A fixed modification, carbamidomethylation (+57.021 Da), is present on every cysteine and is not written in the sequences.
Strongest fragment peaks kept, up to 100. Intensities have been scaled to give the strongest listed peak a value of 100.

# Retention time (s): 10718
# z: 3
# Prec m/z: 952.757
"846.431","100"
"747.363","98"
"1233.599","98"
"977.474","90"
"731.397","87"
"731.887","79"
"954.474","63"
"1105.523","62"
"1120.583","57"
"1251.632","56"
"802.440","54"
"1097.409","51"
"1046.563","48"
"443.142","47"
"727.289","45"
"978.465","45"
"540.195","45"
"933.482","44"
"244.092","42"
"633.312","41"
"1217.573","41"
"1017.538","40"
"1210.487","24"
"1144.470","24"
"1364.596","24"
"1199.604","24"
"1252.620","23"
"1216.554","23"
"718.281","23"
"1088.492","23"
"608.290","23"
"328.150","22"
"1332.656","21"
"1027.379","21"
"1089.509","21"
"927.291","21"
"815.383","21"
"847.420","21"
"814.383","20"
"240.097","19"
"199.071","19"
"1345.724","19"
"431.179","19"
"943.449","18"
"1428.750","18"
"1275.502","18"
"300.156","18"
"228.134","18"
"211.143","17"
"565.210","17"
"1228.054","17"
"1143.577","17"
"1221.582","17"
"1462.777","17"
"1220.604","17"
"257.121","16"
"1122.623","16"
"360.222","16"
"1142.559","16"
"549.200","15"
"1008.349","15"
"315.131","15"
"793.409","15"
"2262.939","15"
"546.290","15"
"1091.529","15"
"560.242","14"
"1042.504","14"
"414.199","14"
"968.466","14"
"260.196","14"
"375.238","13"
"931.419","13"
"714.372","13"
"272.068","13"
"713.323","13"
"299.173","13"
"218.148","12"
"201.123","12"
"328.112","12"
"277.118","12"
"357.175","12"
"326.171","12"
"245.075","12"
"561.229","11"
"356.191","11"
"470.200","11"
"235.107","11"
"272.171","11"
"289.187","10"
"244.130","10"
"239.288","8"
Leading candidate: QCFECSDVALNEAVQQMVNSGEAAAK [99%]
Formula: C116H186N34O44S3
Theoretical neutral mass: 2855.2524 Da
Matched intensity: 37%
Source protein: Calcineurin-binding protein cabin-1 (CABIN1, Q9Y6J0)
Organism: Homo sapiens
Measured neutral mass: 2855.249 Da
Order not shown by the fragments: C2-E4, C5-D7, V8-A9, N11-A13, G21-E22, A25-K26
Ion assignments: 201.12: y2-NH3, 218.15: y2, 272.07: b2-NH3, 289.19: y3, 299.17: int. ALN, 300.16: int. EAV, 315.13: int. NEA, 356.19: int. VQQ, 357.18: int. LNE, 360.22: y4, 414.20: int. NEAV, 546.29: y6, 565.21: b4, 608.29: y12-H2O²⁺, 633.31: y7, 747.36: y8, 815.38: y16-NH3²⁺, 846.43: y9, 927.29: b7, 977.47: y10, 1008.35: b8-H2O, 1088.49: y11-NH3, 1097.41: b9, 1105.52: y11, 1210.49: b10, 1216.55: y12-NH3, 1233.60: y12, 1332.66: y13, 1364.60: y25²⁺

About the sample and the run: The origin of the sample is Homo sapiens. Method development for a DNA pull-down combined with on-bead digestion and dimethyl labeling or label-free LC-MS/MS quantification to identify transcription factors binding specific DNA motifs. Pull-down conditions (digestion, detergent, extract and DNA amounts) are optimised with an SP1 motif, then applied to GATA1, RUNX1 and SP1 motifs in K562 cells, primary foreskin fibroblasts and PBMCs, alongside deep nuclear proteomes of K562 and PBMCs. Sample conditions: strain: K562; treatment: none (nuclear proteome); extract: nuclear extract, FASP digest; method: label-free, SAX fractionation; fraction: SAX pH 3. Digested with trypsin. The technique used to fragment the peptides was HCD.